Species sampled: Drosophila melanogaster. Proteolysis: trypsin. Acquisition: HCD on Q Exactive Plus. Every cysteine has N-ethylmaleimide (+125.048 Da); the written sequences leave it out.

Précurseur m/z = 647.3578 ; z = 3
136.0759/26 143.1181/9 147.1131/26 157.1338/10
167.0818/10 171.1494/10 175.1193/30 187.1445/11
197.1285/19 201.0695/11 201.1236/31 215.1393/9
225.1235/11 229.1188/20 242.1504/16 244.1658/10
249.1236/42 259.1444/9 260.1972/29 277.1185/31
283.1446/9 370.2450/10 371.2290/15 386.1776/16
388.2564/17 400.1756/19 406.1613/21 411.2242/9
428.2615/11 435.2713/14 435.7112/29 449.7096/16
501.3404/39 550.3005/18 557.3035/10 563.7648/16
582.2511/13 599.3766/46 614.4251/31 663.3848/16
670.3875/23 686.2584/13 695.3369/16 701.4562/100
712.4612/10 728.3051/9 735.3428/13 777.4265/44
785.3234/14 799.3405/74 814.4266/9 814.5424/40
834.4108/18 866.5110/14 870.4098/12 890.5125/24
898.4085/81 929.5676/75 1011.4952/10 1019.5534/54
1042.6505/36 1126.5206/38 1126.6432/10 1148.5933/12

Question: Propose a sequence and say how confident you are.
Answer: LSM[Oxidation]HGADAVLDLSLLQLK
Confidence: 0.99
Other candidates: -

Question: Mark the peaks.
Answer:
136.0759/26 [none] 143.1181/9 [none] 147.1131/26 [y1] 157.1338/10 [none]
167.0818/10 [none] 171.1494/10 [none] 175.1193/30 [none] 187.1445/11 [none]
197.1285/19 [none] 201.0695/11 [none] 201.1236/31 [b2] 215.1393/9 [none]
225.1235/11 [none] 229.1188/20 [int LD] 242.1504/16 [int LQ] 244.1658/10 [none]
249.1236/42 [none] 259.1444/9 [none] 260.1972/29 [y2] 277.1185/31 [none]
283.1446/9 [none] 370.2450/10 [y3-H2O] 371.2290/15 [y3-NH3] 386.1776/16 [none]
388.2564/17 [y3] 400.1756/19 [b8 2+] 406.1613/21 [none] 411.2242/9 [none]
428.2615/11 [none] 435.2713/14 [none] 435.7112/29 [none] 449.7096/16 [b9 2+]
501.3404/39 [y4] 550.3005/18 [none] 557.3035/10 [none] 563.7648/16 [b11 2+]
582.2511/13 [none] 599.3766/46 [none] 614.4251/31 [y5] 663.3848/16 [none]
670.3875/23 [none] 686.2584/13 [none] 695.3369/16 [none] 701.4562/100 [y6]
712.4612/10 [none] 728.3051/9 [b7] 735.3428/13 [b8-CH4SO] 777.4265/44 [none]
785.3234/14 [none] 799.3405/74 [b8] 814.4266/9 [none] 814.5424/40 [y7]
834.4108/18 [b9-CH4SO] 866.5110/14 [none] 870.4098/12 [a9] 890.5125/24 [none]
898.4085/81 [b9] 929.5676/75 [y8] 1011.4952/10 [b10] 1019.5534/54 [none]
1042.6505/36 [y9] 1126.5206/38 [b11] 1126.6432/10 [none] 1148.5933/12 [none]